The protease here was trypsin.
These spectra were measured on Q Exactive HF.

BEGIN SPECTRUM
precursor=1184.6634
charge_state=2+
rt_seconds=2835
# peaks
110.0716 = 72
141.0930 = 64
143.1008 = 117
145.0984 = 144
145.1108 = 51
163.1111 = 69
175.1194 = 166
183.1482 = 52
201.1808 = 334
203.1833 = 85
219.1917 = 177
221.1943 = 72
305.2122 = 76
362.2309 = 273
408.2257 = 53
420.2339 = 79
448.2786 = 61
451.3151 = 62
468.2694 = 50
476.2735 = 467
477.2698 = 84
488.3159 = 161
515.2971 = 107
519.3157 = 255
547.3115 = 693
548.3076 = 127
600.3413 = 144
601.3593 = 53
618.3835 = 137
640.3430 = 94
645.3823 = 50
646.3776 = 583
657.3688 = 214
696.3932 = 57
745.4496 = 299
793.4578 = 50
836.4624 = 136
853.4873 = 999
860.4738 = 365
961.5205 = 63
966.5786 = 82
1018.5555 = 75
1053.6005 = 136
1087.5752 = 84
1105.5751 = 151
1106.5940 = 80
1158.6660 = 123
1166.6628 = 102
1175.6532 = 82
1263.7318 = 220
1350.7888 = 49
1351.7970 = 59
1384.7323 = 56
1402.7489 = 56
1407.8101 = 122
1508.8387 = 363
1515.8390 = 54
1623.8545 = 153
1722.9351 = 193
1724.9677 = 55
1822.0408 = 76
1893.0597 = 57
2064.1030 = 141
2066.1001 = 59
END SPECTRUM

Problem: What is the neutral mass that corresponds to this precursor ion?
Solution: The neutral mass is 2367.312 Da, from (m/z − 1.00728) × 2.

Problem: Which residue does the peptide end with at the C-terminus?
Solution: Arginine, R.

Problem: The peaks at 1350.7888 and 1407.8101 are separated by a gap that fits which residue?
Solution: A difference of 57.0213 is observed; it matches glycine (G), residue mass 57.0215.

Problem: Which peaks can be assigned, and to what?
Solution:
175.1194 → y1
600.3413 → y6
657.3688 → y7
853.4873 → y9
966.5786 → y10
1053.6005 → y11
1263.7318 → y13
1350.7888 → y14
1407.8101 → y15
1508.8387 → y16
1623.8545 → y17
1722.9351 → y18
1822.0408 → y19
1893.0597 → y20
362.2309 → b1
476.2735 → b2
547.3115 → b3
646.3776 → b4
745.4496 → b5
860.4738 → b6
961.5205 → b7
1018.5555 → b8
1105.5751 → b9
1402.7489 → b12
1515.8390 → b13
640.3430 → y7-17
836.4624 → y9-17
1087.5752 → b9-18
1384.7323 → b12-18
448.2786 → a2
519.3157 → a3
618.3835 → a4
1175.6532 → precursor-18^2+
408.2257 → PVGPG internal
305.2122 → cleaved tag
1351.7970 → y14 13C

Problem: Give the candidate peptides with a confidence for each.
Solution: [+304.2054]-GNAVVDTGSPISIPVGPGTLGR - very high, 99%

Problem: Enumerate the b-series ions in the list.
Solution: b1, b2, b3, b4, b5, b6, b7, b8, b9, b12 and b13.